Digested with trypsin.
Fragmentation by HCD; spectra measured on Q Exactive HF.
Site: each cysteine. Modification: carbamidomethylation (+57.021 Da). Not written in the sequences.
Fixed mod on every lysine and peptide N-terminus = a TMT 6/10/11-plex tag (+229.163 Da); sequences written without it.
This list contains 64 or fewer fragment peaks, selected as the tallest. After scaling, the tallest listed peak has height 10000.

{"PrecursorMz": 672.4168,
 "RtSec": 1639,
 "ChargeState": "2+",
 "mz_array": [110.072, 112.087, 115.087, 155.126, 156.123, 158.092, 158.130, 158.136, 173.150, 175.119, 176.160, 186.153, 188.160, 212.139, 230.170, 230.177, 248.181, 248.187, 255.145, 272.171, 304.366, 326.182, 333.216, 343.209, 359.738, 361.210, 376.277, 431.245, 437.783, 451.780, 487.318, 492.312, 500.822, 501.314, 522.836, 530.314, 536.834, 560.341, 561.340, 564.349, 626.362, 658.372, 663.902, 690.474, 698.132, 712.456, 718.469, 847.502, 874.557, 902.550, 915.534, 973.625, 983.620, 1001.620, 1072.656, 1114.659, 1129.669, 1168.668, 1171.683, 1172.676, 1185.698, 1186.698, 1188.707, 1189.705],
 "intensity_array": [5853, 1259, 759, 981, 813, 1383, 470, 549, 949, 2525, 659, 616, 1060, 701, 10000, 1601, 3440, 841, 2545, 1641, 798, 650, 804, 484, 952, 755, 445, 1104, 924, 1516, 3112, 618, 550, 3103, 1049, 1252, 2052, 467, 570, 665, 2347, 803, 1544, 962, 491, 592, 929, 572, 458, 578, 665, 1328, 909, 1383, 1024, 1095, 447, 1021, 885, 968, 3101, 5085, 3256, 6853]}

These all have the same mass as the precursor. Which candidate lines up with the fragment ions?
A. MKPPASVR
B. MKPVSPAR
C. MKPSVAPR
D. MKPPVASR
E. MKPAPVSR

Answer: C

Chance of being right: 99%
Peak assignments: y1+ at 175.119, y2+ at 272.171, y3+ at 343.209, y6+ at 626.362, y7+ at 983.620, y7++ at 492.312, b1+ at 361.210, b2+ at 718.469, b4+ at 902.550, b4++ at 451.780, b5+ at 1001.620, b5++ at 501.314, b6+ at 1072.656, b6++ at 536.834, y1-NH3+ at 158.092, y2-NH3+ at 255.145, y3-NH3+ at 326.182, a1+ at 333.216, a2+ at 690.474, a4+ at 874.557, a5+ at 973.625, parent-NH3++ at 663.902, imm(R-NH3) at 112.087, whole tag at 230.170